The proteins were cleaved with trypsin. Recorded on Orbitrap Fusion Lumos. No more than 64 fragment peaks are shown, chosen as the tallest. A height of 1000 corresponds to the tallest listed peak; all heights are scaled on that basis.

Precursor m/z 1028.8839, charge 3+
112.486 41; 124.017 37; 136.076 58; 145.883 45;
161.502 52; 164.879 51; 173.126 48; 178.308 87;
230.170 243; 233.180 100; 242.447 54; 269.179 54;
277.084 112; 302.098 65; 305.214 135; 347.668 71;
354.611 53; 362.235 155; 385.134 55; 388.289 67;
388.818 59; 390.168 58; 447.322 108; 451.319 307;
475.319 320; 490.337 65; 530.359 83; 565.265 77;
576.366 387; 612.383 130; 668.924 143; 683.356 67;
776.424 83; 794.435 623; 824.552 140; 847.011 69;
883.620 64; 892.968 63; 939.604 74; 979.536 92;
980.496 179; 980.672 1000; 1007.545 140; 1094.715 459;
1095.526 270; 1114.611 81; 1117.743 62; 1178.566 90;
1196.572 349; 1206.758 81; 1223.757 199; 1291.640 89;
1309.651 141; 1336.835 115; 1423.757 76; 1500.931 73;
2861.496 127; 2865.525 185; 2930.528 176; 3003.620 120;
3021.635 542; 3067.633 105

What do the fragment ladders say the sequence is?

For precursor m/z 1028.8839 and charge 3+: neutral mass 3083.630 Da.

y ions in order from the C-terminus, measured from water plus a proton (19.018):
y1 451.319: +432.301 = K(+304.21)
y2 883.620: +432.301 = K(+304.21)
y3 980.672: +97.052 = P
y4 1094.715: +114.043 = N
y5 1223.757: +129.042 = E
y6 1336.835: +113.078 = L/I
Remainder from the last y ion to MH+: 1747.80 = a gap that this step does not resolve

Start at 1.007 (a proton) and follow the b series from the N-terminus:
b1 362.235: +361.228 = G with the terminal +304.21
b2 475.319: +113.084 = L/I
b3 576.366: +101.047 = T
b(n) 794.435: +218.069 = possibly A + M(+15.99), or M + S (order not shown)
b(n) 980.496: +186.061 = possibly W, or A + D, or E + G (order not shown)
b(n) 1095.526: +115.030 = D
b(n) 1196.572: +101.046 = T
b(n) 1309.651: +113.079 = L/I

Between the cleavages of b 1309.651 and y 1336.835, by the precursor mass: 439.16 = a gap that this step does not resolve

These singly charged ions give only part of the sequence: (+304.21)-GLT[gap 218.069][gap 186.061]DTL[gap 439.16]LENPK(+304.21)K(+304.21). Read L as L or I.

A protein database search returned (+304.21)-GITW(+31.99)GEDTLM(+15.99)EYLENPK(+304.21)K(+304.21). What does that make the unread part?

- W(+31.99): calculated 218.069, observed 218.069
- GE: calculated 186.064, observed 186.061
- M(+15.99)EY: calculated 439.141, observed 439.16
The peptide's calculated mass is 3083.631 Da.

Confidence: 90%
Fragment ions: 136.076: immonium Y, 277.084: int(M(+15.99)E), 302.098: int(GED), 305.214: intact tag, 362.235: b1+, 390.168: int(LM(+15.99)E), 447.322: a2+, 451.319: y1+, 475.319: b2+, 530.359: int(PK(+304.21)), 576.366: b3+, 612.383: y5++, 668.924: y6++, 776.424: b4-H2O+, 794.435: b4+, 883.620: y2+, 980.496: b6+, 980.672: y3+, 1007.545: prec-CH4SO+++, 1094.715: y4+, 1095.526: b7+, 1178.566: b8-H2O+, 1196.572: b8+, 1223.757: y5+, 1291.640: b9-H2O+, 1309.651: b9+, 1336.835: y6+